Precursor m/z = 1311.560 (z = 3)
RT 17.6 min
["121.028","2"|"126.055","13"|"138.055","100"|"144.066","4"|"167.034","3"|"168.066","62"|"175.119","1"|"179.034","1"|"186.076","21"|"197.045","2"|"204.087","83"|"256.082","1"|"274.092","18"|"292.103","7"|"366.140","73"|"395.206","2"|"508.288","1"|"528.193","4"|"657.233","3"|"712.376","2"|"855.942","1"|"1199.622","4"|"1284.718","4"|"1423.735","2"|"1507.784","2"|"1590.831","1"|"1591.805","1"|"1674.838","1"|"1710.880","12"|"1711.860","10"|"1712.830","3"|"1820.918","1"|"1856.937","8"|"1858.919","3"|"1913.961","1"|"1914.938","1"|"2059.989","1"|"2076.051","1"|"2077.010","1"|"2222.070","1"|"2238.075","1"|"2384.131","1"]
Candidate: WTPLN(+2424.87)SSTIIGYR
Posterior probability: 90%
Chemical formula: C162H258N24O87
Calculated mass: 3931.6502 Da
Intensity explained: 87%
Peak assignments: [(175.12, "y1"), (395.21, "y3"), (508.29, "y4"), (138.06, "HexNAc fragment"), (144.07, "HexNAc fragment"), (168.07, "HexNAc-2H2O"), (186.08, "HexNAc-H2O"), (204.09, "HexNAc"), (274.09, "NeuAc-H2O"), (292.10, "NeuAc"), (366.14, "HexHexNAc"), (528.19, "Hex2HexNAc"), (657.23, "HexHexNAcNeuAc"), (855.94, "Y1++"), (1507.78, "Y0"), (1710.88, "Y1"), (1856.94, "Y1+Fuc"), (1913.96, "Y2"), (2059.99, "Y2+Fuc"), (2238.08, "Y4")]

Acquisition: The sample: strain: H9c2. The digesting enzyme was trypsin. For these spectra the fragmentation method was HCD.